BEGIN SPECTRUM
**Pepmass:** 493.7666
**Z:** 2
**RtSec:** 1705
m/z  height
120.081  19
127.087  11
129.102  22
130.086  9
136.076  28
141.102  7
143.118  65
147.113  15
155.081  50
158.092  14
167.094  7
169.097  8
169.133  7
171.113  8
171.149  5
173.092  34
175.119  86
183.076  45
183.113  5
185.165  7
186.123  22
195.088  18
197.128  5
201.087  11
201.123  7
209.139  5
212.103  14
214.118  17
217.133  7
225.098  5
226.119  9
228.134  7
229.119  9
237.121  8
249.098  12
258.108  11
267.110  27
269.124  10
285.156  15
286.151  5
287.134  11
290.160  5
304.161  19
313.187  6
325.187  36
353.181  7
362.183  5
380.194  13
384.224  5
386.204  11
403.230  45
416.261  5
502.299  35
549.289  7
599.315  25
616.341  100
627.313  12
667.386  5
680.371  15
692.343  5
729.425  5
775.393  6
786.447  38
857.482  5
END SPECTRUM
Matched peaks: 175.119: y1, 304.161: y2, 403.230: y3, 502.299: y4, 616.341: y5, 729.425: y6, 786.447: y7, 857.482: y8, 201.087: b2, 258.108: b3, 158.092: y1-NH3, 286.151: y2-H2O, 287.134: y2-NH3, 386.204: y3-NH3, 599.315: y5-NH3, 183.076: b2-H2O, 353.181: b4-H2O, 173.092: a2, 143.118: internal-GI-CO, 171.113: internal-GI, 186.123: internal-NV-CO, 201.123: internal-VE-CO, 214.118: internal-NV, 228.134: internal-IN, 229.119: internal-VE, 285.156: internal-GIN, 313.187: internal-NVV, 384.224: internal-GINV
Top candidate: EAGINVVER
Estimated probability: 99%
Other possibilities: none
PTMs: none
Molecular formula: C41H71N13O15
Calculated monoisotopic mass: 985.5193 Da
Mass error: -0.6 ppm
Bond coverage: 8 of 8
From protein: GTP cyclohydrolase-2 (ribA, B4EW08)
Taxon: Proteus mirabilis
Neutral mass: 985.519 Da
Order not fixed by the main ion series: none

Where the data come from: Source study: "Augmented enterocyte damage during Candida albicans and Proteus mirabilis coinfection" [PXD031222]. Species listed for the study: Candida albicans and Proteus mirabilis HI4320. Experimental condition: strain: HI4320; medium: KBM cell culture medium; treatment: none (unconditioned medium); time: 5 h. Enzyme used for proteolysis: trypsin. MS/MS acquired on Q Exactive HF.